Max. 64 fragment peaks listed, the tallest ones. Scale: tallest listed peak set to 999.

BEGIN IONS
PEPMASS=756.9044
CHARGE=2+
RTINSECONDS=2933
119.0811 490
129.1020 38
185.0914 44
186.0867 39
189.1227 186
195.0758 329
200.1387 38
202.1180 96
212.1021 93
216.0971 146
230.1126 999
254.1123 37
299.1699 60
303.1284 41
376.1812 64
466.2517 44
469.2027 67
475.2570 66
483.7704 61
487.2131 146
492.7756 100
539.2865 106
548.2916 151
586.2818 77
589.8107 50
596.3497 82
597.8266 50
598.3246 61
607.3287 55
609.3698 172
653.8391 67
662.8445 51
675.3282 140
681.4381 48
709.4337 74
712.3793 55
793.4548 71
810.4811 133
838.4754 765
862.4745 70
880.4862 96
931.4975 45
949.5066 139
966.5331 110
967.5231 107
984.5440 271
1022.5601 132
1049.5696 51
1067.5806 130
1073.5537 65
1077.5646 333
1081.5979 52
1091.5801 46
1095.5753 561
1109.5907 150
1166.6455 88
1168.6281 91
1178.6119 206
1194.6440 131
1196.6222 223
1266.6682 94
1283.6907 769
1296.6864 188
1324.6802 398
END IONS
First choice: TQPIRIEPSSSQVA, almost certain, 99%
Elemental formula: C64H109N19O23
Calculated mass: 1511.7944 Da
Explained peaks: 189.1227 y2+ +VA, 675.3282 y7+, 1073.5537 y10+ +RIE, 1283.6907 y12+ +PI, 230.1126 b2+ +TQ, 596.3497 b5+ +PIR, 709.4337 b6+ +I, 838.4754 b7+ +E, 1022.5601 b9+ +PS, 1109.5907 b10+ +S, 1196.6222 b11+ +S, 1324.6802 b12+ +Q, 662.8445 b12++, 712.3793 b13++ +V, 1168.6281 y11-H2O+, 1266.6682 y12-NH3+, 212.1021 b2-H2O+, 1091.5801 b10-H2O+, 1178.6119 b11-H2O+, 589.8107 b11-H2O++, 653.8391 b12-H2O++, 202.1180 a2+, 299.1699 a3+, 681.4381 a6+, 810.4811 a7+, 1081.5979 a10+, 1296.6864 a12+, 185.0914 internal PS, 216.0971 internal SQ, 303.1284 internal SSQ, 487.2131 internal PSSSQ, 586.2818 internal PSSSQV, 609.3698 internal PIRIE

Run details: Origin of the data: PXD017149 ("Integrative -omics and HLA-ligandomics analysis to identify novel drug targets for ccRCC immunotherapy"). Source species: Homo sapiens. Peptides analyzed as is, no protease digest. MS instrument: LTQ Orbitrap | fragmentation: HCD.